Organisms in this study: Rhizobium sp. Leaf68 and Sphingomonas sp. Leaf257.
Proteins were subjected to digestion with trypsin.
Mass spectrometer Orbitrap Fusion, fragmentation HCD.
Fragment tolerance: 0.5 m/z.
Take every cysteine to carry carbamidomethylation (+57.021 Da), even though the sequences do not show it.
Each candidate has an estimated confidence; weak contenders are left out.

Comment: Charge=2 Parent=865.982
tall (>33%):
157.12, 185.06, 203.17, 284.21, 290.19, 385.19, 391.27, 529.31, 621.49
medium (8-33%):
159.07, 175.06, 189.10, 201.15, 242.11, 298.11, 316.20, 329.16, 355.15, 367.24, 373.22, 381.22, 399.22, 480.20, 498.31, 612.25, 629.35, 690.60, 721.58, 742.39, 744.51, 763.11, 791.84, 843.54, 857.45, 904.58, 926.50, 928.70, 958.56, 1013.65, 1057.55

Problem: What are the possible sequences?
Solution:
* AIVTLKDGQSIDVTTGI - 99%

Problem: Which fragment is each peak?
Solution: [(185.06, "b2+"), (290.19, "y3+"), (621.49, "b12++"), (157.12, "a2+"), (385.19, "b4+"), (284.21, "b3+"), (391.27, "y4+"), (480.20, "b5-H2O+"), (189.10, "y2+"), (498.31, "b5+"), (367.24, "b4-H2O+"), (926.50, "b9+"), (721.58, "b14++"), (373.22, "y4-H2O+"), (1013.65, "b10+")]

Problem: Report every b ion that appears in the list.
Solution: b2, b3, b4, b5, b9, b10, b12 and b14.

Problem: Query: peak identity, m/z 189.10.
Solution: Assignment for m/z 189.10: y2+, i.e. the last 2 residues (GI), charge 1+.